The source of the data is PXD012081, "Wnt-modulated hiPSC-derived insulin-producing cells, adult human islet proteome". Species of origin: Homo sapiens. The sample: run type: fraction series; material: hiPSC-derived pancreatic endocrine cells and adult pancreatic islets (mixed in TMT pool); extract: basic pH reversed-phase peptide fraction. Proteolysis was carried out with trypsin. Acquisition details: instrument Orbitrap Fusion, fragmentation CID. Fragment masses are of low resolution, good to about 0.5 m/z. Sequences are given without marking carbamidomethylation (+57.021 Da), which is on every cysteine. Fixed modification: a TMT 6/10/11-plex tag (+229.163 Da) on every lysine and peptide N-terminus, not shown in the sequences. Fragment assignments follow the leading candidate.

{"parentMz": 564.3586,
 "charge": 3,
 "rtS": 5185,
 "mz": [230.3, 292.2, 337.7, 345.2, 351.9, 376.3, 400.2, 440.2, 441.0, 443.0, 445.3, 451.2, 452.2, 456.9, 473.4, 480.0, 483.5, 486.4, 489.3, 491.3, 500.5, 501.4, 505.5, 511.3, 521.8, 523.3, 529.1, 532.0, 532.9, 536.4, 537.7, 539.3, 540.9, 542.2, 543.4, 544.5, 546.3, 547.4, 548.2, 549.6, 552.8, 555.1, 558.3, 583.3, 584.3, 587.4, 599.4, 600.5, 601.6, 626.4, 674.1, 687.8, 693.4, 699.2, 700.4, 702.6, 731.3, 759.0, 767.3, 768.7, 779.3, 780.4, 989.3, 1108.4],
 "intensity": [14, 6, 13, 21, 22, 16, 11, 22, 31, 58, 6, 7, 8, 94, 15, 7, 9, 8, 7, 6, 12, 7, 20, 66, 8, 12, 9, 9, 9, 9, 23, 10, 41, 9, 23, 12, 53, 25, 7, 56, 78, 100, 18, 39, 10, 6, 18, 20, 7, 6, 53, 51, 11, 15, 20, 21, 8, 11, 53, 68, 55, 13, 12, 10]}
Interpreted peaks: y5 583.3; y5++ 292.2; y7 779.3; y10++ 674.1; b1 345.2; b2++ 351.9; b3++ 400.2; b4++ 456.9; b5++ 505.5; b6++ 555.1; b10++ 759.0; b9-H2O++ 693.4; b9++ or b2 702.6; y5 isotope 584.3; y7 isotope 780.4
Shortlist: {"DKPLPVPPTLR": "99%"}
Modifications: only the fixed ones | Formula: C73[13C]8H137N17[15N]2O19 | Calculated mass: 1690.0547 Da | Matched intensity: 32% | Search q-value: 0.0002 | Precursor neutral mass: 1690.054 Da | Residues the ladder does not order: P7-L10